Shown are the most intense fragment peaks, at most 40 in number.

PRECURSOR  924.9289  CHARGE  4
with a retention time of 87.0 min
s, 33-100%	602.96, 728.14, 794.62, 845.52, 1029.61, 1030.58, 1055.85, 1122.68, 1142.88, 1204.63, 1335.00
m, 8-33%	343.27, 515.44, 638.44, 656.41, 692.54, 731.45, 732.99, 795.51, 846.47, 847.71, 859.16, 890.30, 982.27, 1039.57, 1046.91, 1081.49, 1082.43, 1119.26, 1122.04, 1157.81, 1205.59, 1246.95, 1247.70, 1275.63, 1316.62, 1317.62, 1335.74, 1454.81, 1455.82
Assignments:
m/z 343.27: y3
m/z 1204.63: y11
m/z 602.96: y11^2
m/z 1275.63: y12
m/z 638.44: y12^2
m/z 794.62: y15^2
m/z 859.16: y16^2
m/z 1122.04: y22^2
m/z 1157.81: y23^2
m/z 1335.00: y26^2
m/z 845.52: b5
m/z 1029.61: b7
m/z 515.44: b7^2
m/z 692.54: b10^2
m/z 1454.81: b11
m/z 728.14: b11^2
m/z 1055.85: b18^2
m/z 982.27: b17-H2O^2
m/z 731.45: y7 or b4
m/z 846.47: b5 13C
m/z 1030.58: b7 13C
m/z 1205.59: y11 13C
m/z 1455.82: b11 13C
Leading candidate: [TMT6plex]-VSWENPSPQEAPAAESAEPSQAPC[Carbamidomethyl]SETSEAAPR
P(correct): 0.90
Calculated monoisotopic mass: 3695.6849 Da | Share of listed intensity explained: 67% | Bond coverage: 9 of 32 | Species: Homo sapiens | Measured neutral mass: 3695.686 Da

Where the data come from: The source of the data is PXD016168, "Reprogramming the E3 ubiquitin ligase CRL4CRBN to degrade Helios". Taxonomy: Homo sapiens. Sample conditions: run type: fraction series; strain: Jurkat; material: cells; health: T-cell acute lymphoblastic leukemia cell line; time: 4 hours; tmt channels: vehicle (DMSO) x3, ALV1 1 µM, ALV2 1 µM; fraction: 16. The peptides result from digestion with trypsin. These are CID spectra acquired on Orbitrap Fusion Lumos. Fragment tolerance: 0.5 m/z.